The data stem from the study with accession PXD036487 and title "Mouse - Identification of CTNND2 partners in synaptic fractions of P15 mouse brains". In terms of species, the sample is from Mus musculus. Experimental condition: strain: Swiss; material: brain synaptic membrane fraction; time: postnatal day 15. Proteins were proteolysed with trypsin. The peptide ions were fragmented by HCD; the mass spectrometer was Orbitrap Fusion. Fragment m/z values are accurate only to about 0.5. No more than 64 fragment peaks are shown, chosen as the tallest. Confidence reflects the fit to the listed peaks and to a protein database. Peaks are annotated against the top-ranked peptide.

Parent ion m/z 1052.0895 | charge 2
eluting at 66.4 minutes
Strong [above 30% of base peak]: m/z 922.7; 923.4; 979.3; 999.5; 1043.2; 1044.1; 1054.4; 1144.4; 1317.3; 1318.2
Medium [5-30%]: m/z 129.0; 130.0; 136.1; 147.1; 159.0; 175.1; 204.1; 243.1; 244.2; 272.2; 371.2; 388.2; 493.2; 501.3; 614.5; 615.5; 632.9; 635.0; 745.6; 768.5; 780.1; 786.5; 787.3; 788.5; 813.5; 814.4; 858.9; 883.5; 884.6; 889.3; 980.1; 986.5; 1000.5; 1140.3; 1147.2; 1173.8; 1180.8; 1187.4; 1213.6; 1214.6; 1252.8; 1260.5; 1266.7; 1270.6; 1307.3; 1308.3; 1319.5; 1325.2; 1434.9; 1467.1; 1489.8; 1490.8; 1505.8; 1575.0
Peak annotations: {"147.1": "y1", "388.2": "y3", "501.3": "y4", "614.5": "y5", "786.5": "y7", "272.2": "b3", "371.2": "b4", "883.5": "b8", "1489.8": "b14", "745.6": "b14++", "922.7": "b17++", "979.3": "b18++", "129.0": "y1-H2O", "243.1": "y2-NH3", "768.5": "y7-H2O", "244.2": "a3", "1043.2": "precursor-H2O++", "1490.8": "b14 M+1"}
Best hit: TGLVLRGWPAHEGDILQIK (prob. 0.98)
Monoisotopic mass: 2102.1637 Da
Mass error: +0.4 ppm
Bond coverage: 9 of 18
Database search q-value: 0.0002
Protein's organism: Mus musculus
Residues whose order the peaks leave open: T1-L3, L5-W8, P9-E12, G13-D14